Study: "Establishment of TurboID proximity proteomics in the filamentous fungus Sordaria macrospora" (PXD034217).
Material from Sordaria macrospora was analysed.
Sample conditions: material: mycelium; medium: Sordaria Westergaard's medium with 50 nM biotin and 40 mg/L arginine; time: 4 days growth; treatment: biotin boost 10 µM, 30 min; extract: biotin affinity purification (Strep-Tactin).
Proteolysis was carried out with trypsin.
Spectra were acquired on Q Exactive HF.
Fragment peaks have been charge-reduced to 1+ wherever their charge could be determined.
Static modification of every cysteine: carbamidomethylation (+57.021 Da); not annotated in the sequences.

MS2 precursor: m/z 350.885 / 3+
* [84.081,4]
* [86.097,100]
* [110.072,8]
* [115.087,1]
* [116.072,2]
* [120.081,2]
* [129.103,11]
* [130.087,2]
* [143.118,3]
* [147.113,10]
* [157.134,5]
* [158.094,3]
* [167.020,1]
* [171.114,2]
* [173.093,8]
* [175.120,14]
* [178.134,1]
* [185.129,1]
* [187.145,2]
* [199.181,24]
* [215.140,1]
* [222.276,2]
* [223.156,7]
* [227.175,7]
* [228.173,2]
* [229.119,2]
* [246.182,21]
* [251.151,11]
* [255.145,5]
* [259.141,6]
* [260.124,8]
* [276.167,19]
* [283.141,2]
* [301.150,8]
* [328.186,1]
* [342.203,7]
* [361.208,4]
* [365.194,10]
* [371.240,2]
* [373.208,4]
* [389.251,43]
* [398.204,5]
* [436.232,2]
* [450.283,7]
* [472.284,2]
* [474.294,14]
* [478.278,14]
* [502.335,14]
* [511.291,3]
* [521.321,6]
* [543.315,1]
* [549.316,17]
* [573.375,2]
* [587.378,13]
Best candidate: HLGGLAIITR 99%
PTMs: none | Monoisotopic mass: 1049.6346 Da | Intensity explained: 69% | Organism: Sordaria macrospora | Observed mass: 1049.633 Da | Residues whose order the peaks leave open: H1-L2
Fragment ions:
- immonium L/I, 86.097
- y_3, 389.251
- int II-28, 199.181
- y_2, 276.167
- b_6, 549.316
- b_5, 478.278
- y_4, 502.335
- y_1, 175.120
- b_2, 251.151
- b_4, 365.194
- immonium H, 110.072
- int II, 227.175
- a_5, 450.283
- a_2, 223.156
- y_2-17, 259.141
- a_6, 521.321
- int LA-28, 157.134
- y_1-17, 158.094
- int LG-28, 143.118
- int LG, 171.114
- y_5, 573.375
- y_3-18, 371.240
- int IT-28, 187.145
- int IT, 215.140
- int LA, 185.129